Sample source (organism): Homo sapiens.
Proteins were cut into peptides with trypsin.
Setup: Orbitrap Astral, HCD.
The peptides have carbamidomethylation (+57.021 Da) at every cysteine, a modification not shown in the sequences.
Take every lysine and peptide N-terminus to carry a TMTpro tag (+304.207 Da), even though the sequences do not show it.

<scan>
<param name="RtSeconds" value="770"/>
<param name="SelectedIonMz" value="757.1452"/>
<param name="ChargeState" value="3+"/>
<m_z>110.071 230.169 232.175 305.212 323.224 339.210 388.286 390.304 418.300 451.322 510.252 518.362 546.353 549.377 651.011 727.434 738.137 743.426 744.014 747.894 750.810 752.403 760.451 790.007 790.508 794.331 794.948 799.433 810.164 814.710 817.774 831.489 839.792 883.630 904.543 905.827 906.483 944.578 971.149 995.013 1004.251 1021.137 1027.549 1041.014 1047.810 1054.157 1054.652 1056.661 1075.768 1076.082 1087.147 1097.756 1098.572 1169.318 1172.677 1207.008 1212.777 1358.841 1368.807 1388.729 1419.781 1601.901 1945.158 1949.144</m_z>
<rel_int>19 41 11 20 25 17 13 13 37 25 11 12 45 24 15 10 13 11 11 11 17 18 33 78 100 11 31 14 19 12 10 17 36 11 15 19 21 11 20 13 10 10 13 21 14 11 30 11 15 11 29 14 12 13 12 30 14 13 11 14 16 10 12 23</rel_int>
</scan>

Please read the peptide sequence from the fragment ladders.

The precursor's neutral mass is 2268.414 Da, given m/z 757.1452 and charge 3+.

From the C-terminus, the y series, with water plus one proton (19.018) as its origin:
y1 451.322: +432.304 = K(+304.21)
y2 883.630: +432.308 = K(+304.21)
y4 1097.756: +214.126 = possibly L/I + T
y5 1212.777: +115.021 = D
Mass difference, last y ion to MH+: 1056.64 = a gap (residues unknown)

Reading from the N-terminal end, the b series starts at a proton (1.007):
b1 418.300: +417.293 = L/I with the terminal +304.21
b2 546.353: +128.053 = Q
b4 760.451: +214.098 = possibly D + V
b5 831.489: +71.038 = A
b6 944.578: +113.089 = L/I
b8 1172.677: +228.099 = possibly D + L/I, or E + V, or M + P, or N + N

The complement of y 1212.777 lies 113.07 from b 944.578: L/I

What the steps support is LQ(214.098 Da)ALLD(214.126 Da)KK; they leave the rest open. L = Leu or Ile.

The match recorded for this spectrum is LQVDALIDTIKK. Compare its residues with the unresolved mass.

- VD: calculated 214.095, observed 214.098
- TI: calculated 214.132, observed 214.126
Peptide mass: 2268.424 Da (calculated).

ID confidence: firm, 99%
Matched peaks:
- whole tag, 305.212
- a1, 390.304
- b1, 418.300
- y1, 451.322
- a2, 518.362
- b2, 546.353
- y4(2+), 549.377
- b4-NH3, 743.426
- b4, 760.451
- b5, 831.489
- y2, 883.630
- b6, 944.578
- y4, 1097.756
- b8, 1172.677
- y5, 1212.777
- b10-H2O, 1368.807